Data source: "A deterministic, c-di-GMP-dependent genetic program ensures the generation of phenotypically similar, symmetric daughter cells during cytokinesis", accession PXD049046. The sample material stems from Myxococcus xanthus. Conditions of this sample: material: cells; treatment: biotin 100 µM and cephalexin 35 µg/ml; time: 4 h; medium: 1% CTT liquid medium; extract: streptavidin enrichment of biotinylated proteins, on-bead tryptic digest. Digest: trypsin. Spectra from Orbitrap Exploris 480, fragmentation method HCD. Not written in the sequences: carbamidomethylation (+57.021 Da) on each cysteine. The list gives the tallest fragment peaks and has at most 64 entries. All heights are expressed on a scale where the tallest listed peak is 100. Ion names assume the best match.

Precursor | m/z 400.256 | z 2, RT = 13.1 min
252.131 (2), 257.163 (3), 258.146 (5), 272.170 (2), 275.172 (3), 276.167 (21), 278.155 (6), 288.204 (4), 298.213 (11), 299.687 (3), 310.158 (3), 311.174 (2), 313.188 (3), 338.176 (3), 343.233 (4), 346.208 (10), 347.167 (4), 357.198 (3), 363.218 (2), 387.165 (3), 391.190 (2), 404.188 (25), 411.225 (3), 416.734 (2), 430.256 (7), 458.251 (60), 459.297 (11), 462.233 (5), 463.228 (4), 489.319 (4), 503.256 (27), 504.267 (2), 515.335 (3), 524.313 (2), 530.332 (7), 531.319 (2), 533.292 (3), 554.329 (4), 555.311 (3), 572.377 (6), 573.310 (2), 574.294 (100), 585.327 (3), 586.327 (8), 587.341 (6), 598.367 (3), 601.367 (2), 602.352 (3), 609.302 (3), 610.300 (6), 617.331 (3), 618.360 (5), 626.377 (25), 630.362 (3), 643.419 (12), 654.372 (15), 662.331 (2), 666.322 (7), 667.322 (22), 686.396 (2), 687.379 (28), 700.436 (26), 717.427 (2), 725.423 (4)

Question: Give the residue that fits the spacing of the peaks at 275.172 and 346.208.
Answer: A gap of 71.036 fits alanine (A), residue mass 71.037.

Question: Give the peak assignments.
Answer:
  275.172 y(2)
  346.208 y(3)
  459.297 y(4)
  572.377 y(5)
  643.419 y(6)
  700.436 y(7)
  257.163 y(2)-H2O
  258.146 y(2)-NH3

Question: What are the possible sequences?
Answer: {"VGALIAQK": "99%"}

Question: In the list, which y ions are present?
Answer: y2, y3, y4, y5, y6 and y7.

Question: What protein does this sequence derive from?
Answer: Large ribosomal subunit protein uL18 (rplR, Q1D759), residues 75 to 82.

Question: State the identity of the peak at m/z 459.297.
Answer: The signal at m/z 459.297 corresponds to y(4), namely the last 4 residues (IAQK), charge 1+.

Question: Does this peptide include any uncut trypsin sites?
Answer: No site was missed.